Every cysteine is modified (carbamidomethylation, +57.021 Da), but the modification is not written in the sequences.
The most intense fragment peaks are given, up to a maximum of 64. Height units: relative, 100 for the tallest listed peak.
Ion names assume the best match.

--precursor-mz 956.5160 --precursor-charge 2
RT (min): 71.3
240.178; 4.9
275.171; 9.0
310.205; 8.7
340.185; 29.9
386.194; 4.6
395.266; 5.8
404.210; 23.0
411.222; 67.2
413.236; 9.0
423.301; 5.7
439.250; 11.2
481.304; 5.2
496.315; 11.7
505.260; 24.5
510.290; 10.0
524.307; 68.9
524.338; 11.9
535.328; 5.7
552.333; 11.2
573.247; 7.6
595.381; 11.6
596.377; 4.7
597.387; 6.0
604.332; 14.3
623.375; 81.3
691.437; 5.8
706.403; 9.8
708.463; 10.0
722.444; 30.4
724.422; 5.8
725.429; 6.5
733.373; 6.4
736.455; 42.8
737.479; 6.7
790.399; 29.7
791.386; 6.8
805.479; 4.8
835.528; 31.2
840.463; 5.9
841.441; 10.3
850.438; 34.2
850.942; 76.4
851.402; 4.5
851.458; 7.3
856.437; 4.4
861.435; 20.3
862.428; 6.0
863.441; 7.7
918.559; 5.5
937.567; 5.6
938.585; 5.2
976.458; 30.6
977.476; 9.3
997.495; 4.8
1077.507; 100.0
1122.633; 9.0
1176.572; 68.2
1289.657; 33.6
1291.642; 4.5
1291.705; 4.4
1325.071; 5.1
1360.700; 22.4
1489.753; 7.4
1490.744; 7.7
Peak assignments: [(275.171, "y3"), (340.185, "internal PLE"), (404.210, "y4"), (411.222, "internal PLEA"), (413.236, "internal EALV"), (423.301, "b4"), (505.260, "y5"), (524.307, "internal PLEAL"), (552.333, "b5"), (595.381, "a6"), (604.332, "y6"), (623.375, "b6"), (708.463, "a7"), (733.373, "y7"), (736.455, "b7"), (790.399, "y8"), (835.528, "b8"), (841.441, "y17-H2O^2+"), (850.438, "y17^2+"), (861.435, "y9"), (918.559, "b9-H2O"), (976.458, "y10"), (1077.507, "y11"), (1122.633, "b11"), (1176.572, "y12"), (1289.657, "y13"), (1360.700, "y14"), (1489.753, "y15"), (1490.744, "y15 isotope")]
Proposed peptides:
  VLPLEALVTDAGEVTEAGK - near certain
Modifications: none | Formula: C84H142N20O30 | Monoisotopic mass: 1911.0201 Da | Explained intensity: 72% | Bond coverage: 14 of 18 | Protein: Stalled ribosome sensor GCN1 (GCN1, Q92616) | Location: 617-635 | Observed mass: 1911.017 Da | Order taken from the database: V1-L2, P3-L4, A17-K19

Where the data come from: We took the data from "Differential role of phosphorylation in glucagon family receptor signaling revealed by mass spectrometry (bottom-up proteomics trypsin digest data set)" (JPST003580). Derived from Homo sapiens. Recorded for this sample: strain: FreeStyle 293-F; material: cells; treatment: biotinylated GCGR agonist; dose: 1 µM; time: 10 min. The peptides come from proteins digested with trypsin.